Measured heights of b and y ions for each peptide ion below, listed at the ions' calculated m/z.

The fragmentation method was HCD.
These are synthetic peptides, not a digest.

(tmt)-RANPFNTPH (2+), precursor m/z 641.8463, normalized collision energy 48
    156.077,999 = y1
    253.130,200 = y2
    334.706,140 = b4++
    386.271,70 = b1
    408.240,50 = b5++
    457.308,30 = b2
    465.261,90 = b6++
    571.351,120 = b3
    668.404,40 = b4
    815.473,40 = b5
    929.515,100 = b6

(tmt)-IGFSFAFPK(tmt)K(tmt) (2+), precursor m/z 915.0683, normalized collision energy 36
    343.254,320 = b1
    376.276,190 = y1
    400.276,190 = b2
    524.850,30 = y5++
    547.344,230 = b3
    598.384,30 = y6++
    634.376,200 = b4
    641.900,30 = y7++
    715.434,20 = y8++
    727.434,90 = b9++
    733.534,50 = y2
    743.945,110 = y9++
    781.445,210 = b5
    830.586,999 = y3
    852.482,420 = b6
    977.655,280 = y4
    999.550,410 = b7
    1048.692,240 = y5
    1195.760,130 = y6
    1282.792,210 = y7
    1429.861,60 = y8
    1453.861,40 = b9
    1486.882,250 = y9

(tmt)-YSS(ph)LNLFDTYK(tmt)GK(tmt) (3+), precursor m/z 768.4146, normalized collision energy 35
    376.276,110 = y1
    393.234,250 = b1
    395.781,100 = y3++
    433.297,290 = y2
    477.313,120 = y4++
    480.266,120 = b2
    527.837,999 = y5++
    585.350,90 = y6++
    658.884,110 = y7++
    715.426,100 = y8++
    772.448,90 = y9++
    790.555,90 = y3
    828.990,150 = y10++
    874.391,50 = b5
    953.618,50 = y4
    987.475,30 = b6
    1054.666,60 = y5
    1249.570,30 = b8
    1316.761,30 = y7
    1429.846,20 = y8

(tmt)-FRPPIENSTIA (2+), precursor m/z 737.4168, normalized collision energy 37
    203.139,250 = y2
    304.187,20 = y3
    377.239,70 = b1
    420.768,50 = b5++
    485.290,330 = b6++
    533.340,160 = b2
    542.311,280 = b7++
    585.827,609 = b8++
    636.351,999 = b9++
    692.893,250 = b10++
    840.529,30 = b5
    941.494,50 = y9
    969.572,70 = b6
    1083.615,50 = b7
    1097.595,20 = y10
    1170.647,40 = b8
    1271.695,90 = b9

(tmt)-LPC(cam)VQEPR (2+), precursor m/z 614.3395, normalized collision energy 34
    175.119,210 = y1
    272.172,999 = y2
    343.254,519 = b1
    401.214,20 = y3
    440.307,20 = b2
    443.216,30 = y7++
    529.273,40 = y4
    600.338,170 = b3
    628.341,60 = y5
    699.406,130 = b4
    788.372,70 = y6
    827.465,120 = b5
    885.425,679 = y7
    956.507,140 = b6

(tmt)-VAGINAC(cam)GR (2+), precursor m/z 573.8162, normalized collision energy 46
    175.119,500 = y1
    232.140,220 = y2
    329.239,470 = b1
    392.171,110 = y3
    400.276,290 = b2
    457.297,999 = b3
    463.208,140 = y4
    570.381,490 = b4
    577.251,120 = y5
    684.424,569 = b5
    690.335,40 = y6
    747.357,150 = y7
    755.461,120 = b6
    818.394,350 = y8
    915.492,10 = b7

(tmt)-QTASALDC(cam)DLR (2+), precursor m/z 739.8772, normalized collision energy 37
    175.119,230 = y1
    288.203,999 = y2
    358.229,200 = b1
    403.230,20 = y3
    459.276,110 = b2
    530.314,100 = b3
    563.261,270 = y4
    617.346,140 = b4
    678.288,30 = y5
    688.383,180 = b5
    791.372,20 = y6
    801.467,80 = b6
    862.409,30 = y7
    916.494,190 = b7
    949.441,60 = y8
    1020.478,60 = y9
    1076.524,20 = b8
    1121.526,120 = y10
    1191.551,200 = b9
    1304.635,30 = b10

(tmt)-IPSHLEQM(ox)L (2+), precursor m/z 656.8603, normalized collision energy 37
    132.102,30 = y1
    279.137,170 = y2
    332.703,999 = b4++
    343.254,559 = b1
    389.245,390 = b5++
    407.196,30 = y3
    437.210,30 = y7++
    440.307,10 = b2
    453.766,799 = b6++
    517.795,549 = b7++
    527.339,320 = b3
    591.313,80 = b8++
    664.398,450 = b4
    777.482,140 = b5
    906.525,130 = b6
    970.466,20 = y8
    1034.583,20 = b7

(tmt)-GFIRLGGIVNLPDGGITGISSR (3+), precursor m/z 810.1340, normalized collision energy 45
    175.119,509 = y1
    260.148,20 = y5++
    262.151,110 = y2
    287.192,90 = b1
    349.183,90 = y3
    352.226,70 = b4++
    434.260,220 = b2
    462.267,50 = y4
    465.790,200 = b7++
    522.332,160 = b8++
    530.275,20 = y11++
    547.344,170 = b3
    571.866,200 = b9++
    620.336,220 = y6
    628.887,669 = b10++
    685.430,170 = b11++
    703.445,40 = b4
    733.420,60 = y7
    790.442,80 = y8
    791.469,100 = b13++
    819.980,30 = b14++
    847.463,999 = y9
    930.572,70 = b7
    941.529,20 = y19++
    962.490,210 = y10
    1043.656,100 = b8
    1059.543,490 = y11
    1127.641,30 = b21++
    1142.725,70 = b9
    1172.627,50 = y12
    1256.768,200 = b10
    1286.670,50 = y13
    1385.738,30 = y14

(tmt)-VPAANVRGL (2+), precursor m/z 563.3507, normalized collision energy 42
    132.102,20 = y1
    189.123,30 = y2
    329.239,639 = b1
    345.224,60 = y3
    399.235,20 = y8++
    426.291,10 = b2
    444.293,40 = y4
    469.293,60 = b7++
    497.328,150 = b3
    558.336,20 = y5
    568.366,160 = b4
    629.373,60 = y6
    682.409,230 = b5
    700.410,80 = y7
    797.463,999 = y8

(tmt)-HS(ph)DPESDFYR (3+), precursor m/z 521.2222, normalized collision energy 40
    175.119,769 = y1
    184.118,280 = b1++
    267.617,70 = b2++
    325.131,380 = b3++
    338.182,170 = y2
    367.229,340 = b1
    373.657,30 = b4++
    457.206,80 = y7++
    485.251,979 = y3
    600.278,280 = y4
    649.254,260 = b3
    687.310,999 = y5
    816.352,420 = y6
    913.405,270 = y7

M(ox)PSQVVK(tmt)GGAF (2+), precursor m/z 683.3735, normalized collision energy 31
    166.086,150 = y1
    237.123,80 = y2
    245.095,280 = b2
    332.127,170 = b3
    460.186,90 = b4
    508.294,110 = b7++
    536.805,50 = b8++
    559.254,120 = b5
    565.315,40 = b9++
    600.834,120 = b10++
    609.856,190 = y10++
    658.323,40 = b6
    708.424,809 = y5
    807.493,999 = y6
    906.561,569 = y7
    1034.620,370 = y8
    1121.652,360 = y9
    1218.704,120 = y10

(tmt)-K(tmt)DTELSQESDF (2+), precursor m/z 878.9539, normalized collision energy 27
    166.086,40 = y1
    281.113,40 = y2
    368.145,20 = y3
    497.188,20 = y4
    523.318,140 = b5++
    566.834,100 = b6++
    587.428,30 = b1
    625.246,30 = y5
    630.864,250 = b7++
    695.385,689 = b8++
    702.455,110 = b2
    712.278,30 = y6
    738.901,320 = b9++
    796.414,999 = b10++
    803.503,10 = b3
    825.362,20 = y7
    932.545,60 = b4
    1045.629,70 = b5
    1055.453,10 = y9
    1132.661,40 = b6
    1260.720,30 = b7
    1389.763,20 = b8

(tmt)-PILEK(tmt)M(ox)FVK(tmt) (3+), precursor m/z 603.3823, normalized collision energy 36
    327.223,49 = b1
    376.276,999 = y1
    440.307,573 = b2
    475.344,410 = y2
    520.349,622 = b5++
    553.391,328 = b3
    563.857,180 = y5++
    593.867,180 = b6++
    622.413,557 = y3
    628.378,98 = y6++
    667.401,164 = b7++
    682.434,540 = b4
    684.920,475 = y7++
    716.936,262 = b8++
    741.462,115 = y8++
    769.448,98 = y4
    1432.864,459 = b8